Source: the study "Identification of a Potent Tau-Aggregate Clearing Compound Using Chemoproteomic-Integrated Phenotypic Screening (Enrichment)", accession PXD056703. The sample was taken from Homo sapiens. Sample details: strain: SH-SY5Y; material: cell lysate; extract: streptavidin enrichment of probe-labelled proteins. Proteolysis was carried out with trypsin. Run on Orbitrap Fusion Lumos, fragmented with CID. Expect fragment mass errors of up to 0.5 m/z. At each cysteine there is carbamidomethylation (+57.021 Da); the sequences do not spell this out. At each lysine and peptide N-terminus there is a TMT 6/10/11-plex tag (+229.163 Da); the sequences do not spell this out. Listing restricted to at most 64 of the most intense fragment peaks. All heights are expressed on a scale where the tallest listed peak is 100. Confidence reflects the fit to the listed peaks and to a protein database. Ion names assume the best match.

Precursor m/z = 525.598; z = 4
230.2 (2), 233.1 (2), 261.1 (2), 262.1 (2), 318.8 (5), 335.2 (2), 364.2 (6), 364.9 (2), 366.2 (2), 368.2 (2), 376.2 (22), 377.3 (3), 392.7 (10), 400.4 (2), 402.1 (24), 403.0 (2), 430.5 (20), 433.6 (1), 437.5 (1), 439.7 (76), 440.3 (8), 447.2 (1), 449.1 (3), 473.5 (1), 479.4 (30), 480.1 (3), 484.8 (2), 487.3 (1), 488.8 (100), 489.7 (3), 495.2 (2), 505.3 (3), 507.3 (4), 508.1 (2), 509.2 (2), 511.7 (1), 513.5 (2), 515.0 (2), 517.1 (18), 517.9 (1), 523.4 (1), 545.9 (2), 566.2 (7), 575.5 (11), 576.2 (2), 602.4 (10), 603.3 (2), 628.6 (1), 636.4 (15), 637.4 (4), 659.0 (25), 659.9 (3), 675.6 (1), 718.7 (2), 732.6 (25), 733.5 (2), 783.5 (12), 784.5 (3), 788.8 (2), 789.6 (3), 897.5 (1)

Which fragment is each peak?
262.1 [y2²⁺], 318.8 [y3²⁺], 376.2 [y1], 377.3 [y1 iso1], 392.7 [y4²⁺], 402.1 [y8³⁺ or b7³⁺], 439.7 [b8³⁺], 488.8 [b9³⁺], 545.9 [b6²⁺], 575.5 [b11³⁺], 602.4 [y8²⁺ or b7²⁺], 636.4 [y3], 637.4 [y3 iso1], 659.0 [b8²⁺], 732.6 [b9²⁺], 783.5 [y4], 784.5 [y4 iso1]

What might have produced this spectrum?
* LKPVHGLIFLFK	firm